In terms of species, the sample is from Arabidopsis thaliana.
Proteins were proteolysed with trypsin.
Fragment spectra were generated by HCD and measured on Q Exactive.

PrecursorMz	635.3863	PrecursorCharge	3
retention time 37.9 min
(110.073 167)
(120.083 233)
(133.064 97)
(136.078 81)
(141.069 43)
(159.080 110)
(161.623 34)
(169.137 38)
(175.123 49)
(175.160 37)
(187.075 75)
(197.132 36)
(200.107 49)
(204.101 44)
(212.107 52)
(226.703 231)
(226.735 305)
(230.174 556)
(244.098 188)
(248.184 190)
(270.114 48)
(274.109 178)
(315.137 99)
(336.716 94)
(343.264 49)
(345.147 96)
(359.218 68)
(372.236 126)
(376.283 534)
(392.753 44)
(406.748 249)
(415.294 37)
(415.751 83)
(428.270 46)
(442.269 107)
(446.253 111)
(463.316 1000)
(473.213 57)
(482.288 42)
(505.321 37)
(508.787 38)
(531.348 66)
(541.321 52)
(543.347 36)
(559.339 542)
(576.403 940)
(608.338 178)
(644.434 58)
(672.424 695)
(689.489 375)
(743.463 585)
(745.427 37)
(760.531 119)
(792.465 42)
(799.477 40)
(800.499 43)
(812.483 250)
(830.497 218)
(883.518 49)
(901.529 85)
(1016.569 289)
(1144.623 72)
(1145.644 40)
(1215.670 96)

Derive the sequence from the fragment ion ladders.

The precursor appears at m/z 635.3863 with charge 3+; its neutral mass is 1903.137 Da.

The y ladder begins at 19.018 (water plus a proton) and is read from the C-terminus:
y1 376.283: +357.265 = K(+229.16)
y2 463.316: +87.033 = S
y3 576.403: +113.087 = L/I
y4 689.489: +113.086 = L/I
y5 760.531: +71.042 = A
What is left from the last y ion to MH+: 1143.61 = unidentified residues

The b ladder begins at 1.007 (a proton) and is read from the N-terminus:
b1 359.218: +358.211 = E with the terminal +229.16
b2 446.253: +87.035 = S
b3 559.339: +113.086 = L/I
b4 672.424: +113.085 = L/I
b5 743.463: +71.039 = A
b6 830.497: +87.034 = S
b7 901.529: +71.032 = A
b8 1016.569: +115.040 = D
b9 1144.623: +128.054 = Q
b10 1215.670: +71.047 = A

The sequence assigned to this spectrum is [+229.1629]-ESLIASADQAILSK[+229.1629], and its computed mass is 1903.103 Da. Caveat: nothing in these steps tells L from I.

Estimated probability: 0.99
Fragment annotation:
* 463.316 = y2
* 576.403 = y3
* 672.424 = b4
* 743.463 = b5
* 230.174 = tag ion
* 559.339 = b3
* 376.283 = y1
* 689.489 = y4
* 1016.569 = b8
* 812.483 = b6-18
* 830.497 = b6
* 244.098 = internal DQ
* 274.109 = internal SAD
* 760.531 = y5
* 446.253 = b2
* 159.080 = internal AS
* 315.137 = internal ADQ
* 1215.670 = b10
* 345.147 = internal ASAD
* 901.529 = b7
* 187.075 = internal AD
* 1144.623 = b9
* 359.218 = b1
* 531.348 = a3
* 644.434 = a4
* 883.518 = b7-18
* 200.107 = internal QA
* 141.069 = internal AS-18
* 1145.644 = b9 iso1